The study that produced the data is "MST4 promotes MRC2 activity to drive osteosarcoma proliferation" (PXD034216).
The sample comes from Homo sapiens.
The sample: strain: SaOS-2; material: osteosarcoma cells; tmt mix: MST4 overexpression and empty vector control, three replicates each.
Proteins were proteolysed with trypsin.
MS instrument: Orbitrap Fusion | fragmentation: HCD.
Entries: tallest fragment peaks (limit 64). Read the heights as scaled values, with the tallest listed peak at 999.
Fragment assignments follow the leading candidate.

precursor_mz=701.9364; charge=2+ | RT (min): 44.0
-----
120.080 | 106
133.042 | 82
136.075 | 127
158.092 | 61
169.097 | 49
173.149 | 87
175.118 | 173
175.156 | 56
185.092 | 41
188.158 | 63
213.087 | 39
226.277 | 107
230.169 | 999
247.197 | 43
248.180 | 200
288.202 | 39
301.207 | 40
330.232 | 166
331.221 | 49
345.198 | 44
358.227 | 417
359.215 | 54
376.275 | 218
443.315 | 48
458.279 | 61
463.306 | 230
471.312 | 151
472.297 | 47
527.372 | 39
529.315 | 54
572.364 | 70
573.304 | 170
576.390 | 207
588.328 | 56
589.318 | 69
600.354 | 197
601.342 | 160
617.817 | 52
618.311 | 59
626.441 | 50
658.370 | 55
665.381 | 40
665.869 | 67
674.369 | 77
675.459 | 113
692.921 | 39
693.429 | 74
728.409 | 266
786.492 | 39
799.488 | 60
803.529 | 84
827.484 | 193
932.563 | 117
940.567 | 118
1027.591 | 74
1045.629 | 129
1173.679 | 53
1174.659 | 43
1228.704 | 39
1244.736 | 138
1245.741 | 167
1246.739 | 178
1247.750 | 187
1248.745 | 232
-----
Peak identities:
376.275 → y1 +K(tmt)
463.306 → y2 +S
576.390 → y3 +L
675.459 → y4 +V
803.529 → y5 +Q
932.563 → y6 +E
1045.629 → y7 +L
358.227 → b1 +(tmt)-Q
471.312 → b2 +L
600.354 → b3 +E
728.409 → b4 +Q
827.484 → b5 +V
940.567 → b6 +L
1027.591 → b7 +S
786.492 → y5-NH3
330.232 → a1
443.315 → a2
572.364 → a3
799.488 → a5
692.921 → precursor-H2O 2+
693.429 → precursor-NH3 2+
230.169 → intact tag
Interpretation: (tmt)-QLEQVLSK(tmt)
Confidence: firm
Molecular formula: C57[13C]8H113N13[15N]2O18; Precursor mass error: -1.0 ppm; Explained intensity: 53%; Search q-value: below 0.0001; Species: Homo sapiens